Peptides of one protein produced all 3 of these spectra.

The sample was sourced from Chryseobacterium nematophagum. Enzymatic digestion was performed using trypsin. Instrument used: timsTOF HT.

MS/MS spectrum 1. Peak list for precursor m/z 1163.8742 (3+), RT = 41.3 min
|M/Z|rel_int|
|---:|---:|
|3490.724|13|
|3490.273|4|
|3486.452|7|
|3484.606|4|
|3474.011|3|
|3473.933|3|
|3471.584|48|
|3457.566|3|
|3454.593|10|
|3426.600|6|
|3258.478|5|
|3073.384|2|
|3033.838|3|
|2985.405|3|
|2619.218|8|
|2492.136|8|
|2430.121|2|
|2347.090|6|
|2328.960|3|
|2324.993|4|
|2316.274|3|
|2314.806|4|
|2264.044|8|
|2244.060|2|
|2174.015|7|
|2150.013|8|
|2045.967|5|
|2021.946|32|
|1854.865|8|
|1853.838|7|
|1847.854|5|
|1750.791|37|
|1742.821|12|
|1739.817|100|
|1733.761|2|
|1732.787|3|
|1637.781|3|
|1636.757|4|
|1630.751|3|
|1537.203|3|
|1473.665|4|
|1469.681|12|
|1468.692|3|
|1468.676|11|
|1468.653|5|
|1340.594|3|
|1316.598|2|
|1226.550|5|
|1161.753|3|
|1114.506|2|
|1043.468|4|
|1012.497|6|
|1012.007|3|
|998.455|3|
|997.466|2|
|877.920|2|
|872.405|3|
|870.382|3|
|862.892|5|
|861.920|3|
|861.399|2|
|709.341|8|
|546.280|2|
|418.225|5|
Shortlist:
  AWM(ox)THNLGADINQPANPPTQATTGNYYQWGR | firm
Peak labels:
418.225  y3
546.280  y4
709.341  y5
872.405  y6
1043.468  y8
1316.598  y11
1739.817  y15
1853.838  y16
2021.946  y18
2150.013  y19
2264.044  y20
2492.136  y22
870.382  b7
998.455  b9
1226.550  b11
1340.594  b12
1468.653  b13
1636.757  b15
1750.791  b16
1847.854  b17
2045.967  b19
2174.015  b20
3258.478  b29
861.399  y15-H2O(2+)
1732.787  b16-H2O
1733.761  b16-NH3
1114.506  b21-NH3(2+)
2430.121  b23-NH3

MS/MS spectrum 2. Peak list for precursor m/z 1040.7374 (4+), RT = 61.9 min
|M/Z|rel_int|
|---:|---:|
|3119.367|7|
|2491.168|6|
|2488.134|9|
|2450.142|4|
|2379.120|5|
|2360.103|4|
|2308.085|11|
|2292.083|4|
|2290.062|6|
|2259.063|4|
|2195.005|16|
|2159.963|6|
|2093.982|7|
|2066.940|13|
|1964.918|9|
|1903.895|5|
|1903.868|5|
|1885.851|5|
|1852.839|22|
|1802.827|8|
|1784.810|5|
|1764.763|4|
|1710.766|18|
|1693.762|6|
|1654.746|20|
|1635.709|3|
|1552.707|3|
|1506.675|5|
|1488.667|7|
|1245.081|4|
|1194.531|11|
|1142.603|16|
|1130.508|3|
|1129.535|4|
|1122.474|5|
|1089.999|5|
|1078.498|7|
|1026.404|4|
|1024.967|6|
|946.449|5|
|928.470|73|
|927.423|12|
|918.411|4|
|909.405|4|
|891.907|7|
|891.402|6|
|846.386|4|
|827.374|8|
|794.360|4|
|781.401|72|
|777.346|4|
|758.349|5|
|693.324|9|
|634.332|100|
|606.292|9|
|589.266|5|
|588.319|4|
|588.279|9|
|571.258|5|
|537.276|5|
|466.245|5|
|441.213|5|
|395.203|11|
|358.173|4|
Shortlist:
  SNVGTFSTGLDDPTNFGAALQYTC(cam)TNNGNTLFFPAAGYR | firm
Peak labels:
395.203  y3
466.245  y4
537.276  y5
634.332  y6
781.401  y7
928.470  y8
1142.603  y10
1802.827  y16
1903.868  y17
2066.940  y18
2195.005  y19
2308.085  y20
2379.120  y21
2450.142  y22
358.173  b4
606.292  b6
693.324  b7
1194.531  b12
1506.675  b15
1710.766  b17
1852.839  b19
2093.982  b21
3119.367  b30
1784.810  y16-H2O
1024.967  y18-H2O(2+)
2290.062  y20-H2O
1245.081  y23-H2O(2+)
441.213  b5-H2O
588.279  b6-H2O
589.266  b6-NH3
777.346  b8-NH3
1488.667  b15-H2O
1764.763  b18-NH3

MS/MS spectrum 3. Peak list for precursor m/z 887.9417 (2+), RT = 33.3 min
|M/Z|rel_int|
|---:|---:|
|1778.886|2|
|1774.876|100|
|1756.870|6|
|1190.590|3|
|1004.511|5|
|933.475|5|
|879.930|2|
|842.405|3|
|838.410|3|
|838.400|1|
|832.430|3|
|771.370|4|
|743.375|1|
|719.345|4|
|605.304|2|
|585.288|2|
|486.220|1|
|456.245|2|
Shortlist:
  VPTSAEWATLNTNNTR | firm
Peak labels:
605.304  y5
719.345  y6
832.430  y7
933.475  y8
1004.511  y9
1190.590  y10
838.410  y15(2+)
456.245  b5
585.288  b6
771.370  b7
842.405  b8
743.375  a7
1774.876  precursor
486.220  internal PTSAE

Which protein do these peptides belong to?
Fibrobacter succinogenes major paralogous domain-containing protein (D1632_03365, A0A3M7LE72).

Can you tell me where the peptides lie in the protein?
AWMTHNLGADINQPANPPTQATTGNYYQWGR (268-298), VPTSAEWATLNTNNTR (341-356), SNVGTFSTGLDDPTNFGAALQYTCTNNGNTLFFPAAGYR (357-395).

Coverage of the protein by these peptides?
A total of 86 of 454 residues (19%).